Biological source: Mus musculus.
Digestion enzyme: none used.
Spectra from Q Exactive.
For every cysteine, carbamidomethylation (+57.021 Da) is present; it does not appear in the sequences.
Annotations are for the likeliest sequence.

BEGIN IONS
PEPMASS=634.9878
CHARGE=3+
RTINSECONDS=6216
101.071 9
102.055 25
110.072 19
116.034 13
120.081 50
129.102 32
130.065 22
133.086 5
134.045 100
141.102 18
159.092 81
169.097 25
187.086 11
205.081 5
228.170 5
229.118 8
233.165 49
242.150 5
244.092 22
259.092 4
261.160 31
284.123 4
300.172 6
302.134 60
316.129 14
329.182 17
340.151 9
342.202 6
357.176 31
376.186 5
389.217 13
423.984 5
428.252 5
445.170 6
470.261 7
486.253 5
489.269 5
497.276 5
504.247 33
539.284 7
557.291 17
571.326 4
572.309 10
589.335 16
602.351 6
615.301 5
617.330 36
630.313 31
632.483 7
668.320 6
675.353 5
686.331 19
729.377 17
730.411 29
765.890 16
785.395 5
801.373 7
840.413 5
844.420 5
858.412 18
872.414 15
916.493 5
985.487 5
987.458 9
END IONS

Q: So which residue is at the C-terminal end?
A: Aspartate, written D.

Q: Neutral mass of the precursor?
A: Take the m/z, subtract 1.00728, multiply what remains by 3, and you get 1901.942 Da.

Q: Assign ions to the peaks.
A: 134.05 (y1 +D), 205.08 (y2 +A), 302.13 (y3 +P), 630.31 (y6 +KEA), 729.38 (y7 +V), 858.41 (y8 +E), 987.46 (y9 +E), 261.16 (b2 +FL), 389.22 (b3 +Q), 504.25 (b4 +D), 617.33 (b5 +I), 730.41 (b6 +L), 916.49 (b7 +W), 765.89 (b12^2+), 116.03 (y1-H2O), 284.12 (y3-H2O), 840.41 (y8-H2O), 233.17 (a2), 589.34 (a5), 141.10 (internal-AP-CO), 169.10 (internal-AP), 228.17 (internal-VK), 229.12 (internal-DI), 242.15 (internal-LQ), 244.09 (internal-QD), 259.09 (internal-EE), 300.17 (internal-LW), 316.13 (internal-WE), 329.18 (internal-KEA), 342.20 (internal-DIL), 357.18 (internal-LQD), 428.25 (internal-VKEA), 445.17 (internal-WEE), 470.26 (internal-LQDI), 486.25 (internal-EEVK), 101.07 (imm(Q)), 102.06 (imm(E)), 120.08 (imm(F)), 159.09 (imm(W))

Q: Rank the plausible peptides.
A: FLQDILWEEVKEAPAD (0.99)

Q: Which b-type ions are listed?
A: b2, b3, b4, b5, b6, b7 and b12.

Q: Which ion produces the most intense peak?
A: m/z 134.045 is identified as y1, representing the last residue (D), charge 1+.

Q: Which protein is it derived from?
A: Appetite-regulating hormone (Ghrl, Q9EQX0), residues 101 to 116.

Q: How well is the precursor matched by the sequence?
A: The error is +0.2 ppm, given a calculated m/z of 634.9876.